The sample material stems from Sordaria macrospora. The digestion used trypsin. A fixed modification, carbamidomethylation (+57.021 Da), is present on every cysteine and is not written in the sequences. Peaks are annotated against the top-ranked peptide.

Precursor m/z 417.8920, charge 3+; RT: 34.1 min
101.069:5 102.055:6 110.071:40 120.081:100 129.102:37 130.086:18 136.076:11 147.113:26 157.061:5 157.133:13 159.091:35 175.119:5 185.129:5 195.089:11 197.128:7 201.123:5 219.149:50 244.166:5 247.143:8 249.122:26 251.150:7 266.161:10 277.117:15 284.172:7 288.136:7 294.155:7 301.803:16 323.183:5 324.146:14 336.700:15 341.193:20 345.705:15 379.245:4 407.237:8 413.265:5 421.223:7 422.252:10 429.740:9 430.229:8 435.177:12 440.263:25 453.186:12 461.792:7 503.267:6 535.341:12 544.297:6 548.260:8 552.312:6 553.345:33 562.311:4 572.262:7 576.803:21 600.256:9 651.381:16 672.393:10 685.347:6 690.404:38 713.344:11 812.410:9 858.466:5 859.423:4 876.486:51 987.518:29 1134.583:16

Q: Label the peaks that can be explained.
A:
- y1 +K, 147.113
- y2 +H, 284.172
- y3 +G, 341.193
- y4 +V, 440.263
- y5 +L, 553.345
- y6 +H, 690.404
- y6++, 345.705
- y7 +W, 876.486
- y8++ +E, 503.267
- y9++ +F, 576.803
- b2 +VF, 247.143
- b6, 812.410
- y1-H2O, 129.102
- y1-NH3, 130.086
- y2-H2O, 266.161
- y3-H2O, 323.183
- y4-H2O, 422.252
- y7-NH3++, 430.229
- y8-H2O, 987.518
- y9-H2O, 1134.583
- a2, 219.149
- internal GH, 195.089
- internal FE-CO, 249.122
- internal HL, 251.150
- internal FE, 277.117
- internal VGH, 294.155
- internal WH, 324.146
- internal HLVG, 407.237
- internal EWH-H2O, 435.177
- internal EWH, 453.186
- internal FEWH, 600.256
- imm E, 102.055
- imm H, 110.071
- imm F, 120.081
- imm W, 159.091

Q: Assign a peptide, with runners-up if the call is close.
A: VFEWHLVGHK
Estimated confidence: 99%
Close rivals: none